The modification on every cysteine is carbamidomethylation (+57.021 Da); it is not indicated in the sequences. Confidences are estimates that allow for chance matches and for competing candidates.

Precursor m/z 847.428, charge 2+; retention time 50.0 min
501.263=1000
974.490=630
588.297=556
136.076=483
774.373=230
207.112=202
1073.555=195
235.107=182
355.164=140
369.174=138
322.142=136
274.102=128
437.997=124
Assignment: YASADLVSLWSPEQK
Probability: 99%
Lower-ranked matches: none
Mods: none
Chemical formula: C77H116N18O25
Taxon: Amycolatopsis mediterranei
Precursor neutral mass: 1692.841 Da
Residues whose order the peaks leave open: Y1-A2, A4-L6, S8-L9, P12-K15
Interpreted peaks: 136.076 is imm. Y, 207.112 is a(2), 235.107 is b(2), 274.102 is SAD internal, 322.142 is b(3), 501.263 is y(4), 588.297 is y(5), 774.373 is y(6), 974.490 is y(8), 1073.555 is y(9)

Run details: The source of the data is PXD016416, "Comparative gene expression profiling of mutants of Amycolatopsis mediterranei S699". This one is from Amycolatopsis mediterranei S699. Recorded for this sample: material: cells. Peptides were generated by digestion with trypsin. The measurements were made on Q Exactive.